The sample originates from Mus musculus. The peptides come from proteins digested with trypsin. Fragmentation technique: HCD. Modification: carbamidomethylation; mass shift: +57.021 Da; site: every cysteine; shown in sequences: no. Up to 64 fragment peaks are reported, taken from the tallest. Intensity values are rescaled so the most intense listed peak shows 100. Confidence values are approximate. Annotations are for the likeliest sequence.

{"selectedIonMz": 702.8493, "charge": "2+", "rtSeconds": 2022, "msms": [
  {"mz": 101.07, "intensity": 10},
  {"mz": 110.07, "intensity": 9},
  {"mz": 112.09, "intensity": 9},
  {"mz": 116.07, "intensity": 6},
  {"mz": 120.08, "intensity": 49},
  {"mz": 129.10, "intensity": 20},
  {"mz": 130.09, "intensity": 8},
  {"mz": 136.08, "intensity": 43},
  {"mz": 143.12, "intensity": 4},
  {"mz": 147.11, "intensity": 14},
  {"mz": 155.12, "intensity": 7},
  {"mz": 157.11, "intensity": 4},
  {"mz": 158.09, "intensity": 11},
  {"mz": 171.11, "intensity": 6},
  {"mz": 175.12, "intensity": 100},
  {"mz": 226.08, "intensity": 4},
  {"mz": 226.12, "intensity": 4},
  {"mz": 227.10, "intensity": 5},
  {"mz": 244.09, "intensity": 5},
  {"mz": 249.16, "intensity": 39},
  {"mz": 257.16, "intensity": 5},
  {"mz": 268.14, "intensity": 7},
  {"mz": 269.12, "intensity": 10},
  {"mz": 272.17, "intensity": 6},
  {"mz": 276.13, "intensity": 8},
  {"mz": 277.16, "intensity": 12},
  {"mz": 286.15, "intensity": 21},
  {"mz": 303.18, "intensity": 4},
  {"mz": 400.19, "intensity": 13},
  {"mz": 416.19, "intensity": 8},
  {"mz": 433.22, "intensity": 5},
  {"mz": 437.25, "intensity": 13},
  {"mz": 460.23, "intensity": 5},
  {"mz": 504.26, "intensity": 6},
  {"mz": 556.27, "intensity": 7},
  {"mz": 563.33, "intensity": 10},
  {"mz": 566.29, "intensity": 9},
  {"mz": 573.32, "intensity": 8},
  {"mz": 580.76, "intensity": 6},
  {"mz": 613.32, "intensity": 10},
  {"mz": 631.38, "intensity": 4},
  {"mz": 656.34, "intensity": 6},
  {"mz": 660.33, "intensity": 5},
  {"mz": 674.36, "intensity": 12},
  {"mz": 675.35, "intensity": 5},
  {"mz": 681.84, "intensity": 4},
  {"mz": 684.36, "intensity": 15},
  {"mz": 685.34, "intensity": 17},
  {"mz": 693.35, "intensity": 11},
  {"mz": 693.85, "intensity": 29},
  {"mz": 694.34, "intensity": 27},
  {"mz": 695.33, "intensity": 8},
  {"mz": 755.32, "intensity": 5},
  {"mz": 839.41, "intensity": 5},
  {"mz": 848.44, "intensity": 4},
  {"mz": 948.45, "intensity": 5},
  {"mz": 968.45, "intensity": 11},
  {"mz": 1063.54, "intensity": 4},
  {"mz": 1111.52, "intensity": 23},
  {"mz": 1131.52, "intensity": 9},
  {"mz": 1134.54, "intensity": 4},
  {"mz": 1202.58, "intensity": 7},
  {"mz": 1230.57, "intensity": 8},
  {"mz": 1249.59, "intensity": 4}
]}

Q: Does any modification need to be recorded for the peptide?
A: No.

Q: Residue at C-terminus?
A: R (arginine).

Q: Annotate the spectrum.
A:
175.12 → y1 +R
437.25 → y3 +YV
566.29 → y4 +E
695.33 → y5 +E
277.16 → b2 +YI
839.41 → b6
968.45 → b7 +E
1131.52 → b8 +Y
1230.57 → b9 +V
157.11 → y1-H2O
158.09 → y1-NH3
257.16 → y2-NH3
948.45 → y7-NH3
1111.52 → y8-NH3
249.16 → a2
693.85 → precursor-H2O²⁺
694.34 → precursor-NH3²⁺
268.14 → internal RE-H2O
286.15 → internal RE
112.09 → imm(R-NH3)
136.08 → imm(Y)

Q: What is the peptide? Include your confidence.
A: YIYNREEYVR
Assignment confidence: 99%

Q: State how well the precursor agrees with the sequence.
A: With a calculated m/z of 702.8490, the error comes to +0.5 ppm.

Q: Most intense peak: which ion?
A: For m/z 175.12, the assignment is y1: the last residue (R), charge 1+.

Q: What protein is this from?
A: H-2 class II histocompatibility antigen, A-D beta chain (H2-Ab1, P01921), residues 57 to 66; number of other genes with the same peptide: 7.